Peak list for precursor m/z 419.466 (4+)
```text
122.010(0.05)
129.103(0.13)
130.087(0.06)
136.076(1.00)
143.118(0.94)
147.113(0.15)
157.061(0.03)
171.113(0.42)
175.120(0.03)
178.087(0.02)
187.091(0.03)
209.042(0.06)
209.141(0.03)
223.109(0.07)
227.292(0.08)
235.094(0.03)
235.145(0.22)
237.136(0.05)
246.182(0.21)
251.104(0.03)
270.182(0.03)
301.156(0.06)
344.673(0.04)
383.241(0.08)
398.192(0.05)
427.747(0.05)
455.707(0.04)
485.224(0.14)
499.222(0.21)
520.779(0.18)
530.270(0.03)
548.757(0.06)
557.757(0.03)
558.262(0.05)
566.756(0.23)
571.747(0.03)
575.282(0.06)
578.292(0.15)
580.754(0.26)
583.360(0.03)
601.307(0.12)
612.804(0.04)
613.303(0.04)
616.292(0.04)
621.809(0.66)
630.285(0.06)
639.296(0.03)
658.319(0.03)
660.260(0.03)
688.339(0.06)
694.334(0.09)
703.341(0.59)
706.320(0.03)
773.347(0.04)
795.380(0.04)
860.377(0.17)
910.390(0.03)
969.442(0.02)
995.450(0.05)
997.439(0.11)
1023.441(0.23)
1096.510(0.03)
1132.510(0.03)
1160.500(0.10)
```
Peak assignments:
147.113: y1 +K
246.182: y2 +V
383.241: y3 +H
583.360: y5 +SL
427.747: y7++ +RD
520.779: y9++ +AD
578.292: y10++ +D
621.809: y11++ +S
703.341: y12++ +Y
171.113: b2 +VA
270.182: b3 +V
129.103: y1-H2O
130.087: y1-NH3
612.804: y11-H2O++
694.334: y12-H2O++
143.118: a2
209.141: int(HV-CO)
223.109: int(YS-CO)
237.136: int(HV)
251.104: int(YS)
136.076: Y immonium
613.303: y11-H2O++ isotope
Candidate peptides:
1. VAVYSDADRDSLHVK (confidence 99%)
Modifications: none
Bonds covered: 10 of 14
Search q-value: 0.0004
Specificity: one end was not made by the enzyme
Order not fixed by the main ion series: V1-A2, A7-D8, R9-D10, S11-L12

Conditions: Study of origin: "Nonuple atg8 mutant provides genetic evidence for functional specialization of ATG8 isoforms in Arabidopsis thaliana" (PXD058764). Sample origin: Arabidopsis thaliana. Sample details: strain: Col-0; material: seedlings, 7-day-old; extract: streptavidin pull-down of biotinylated proteins, on-bead trypsin digest. Protease used: trypsin. Acquired on Orbitrap Exploris 480 with HCD.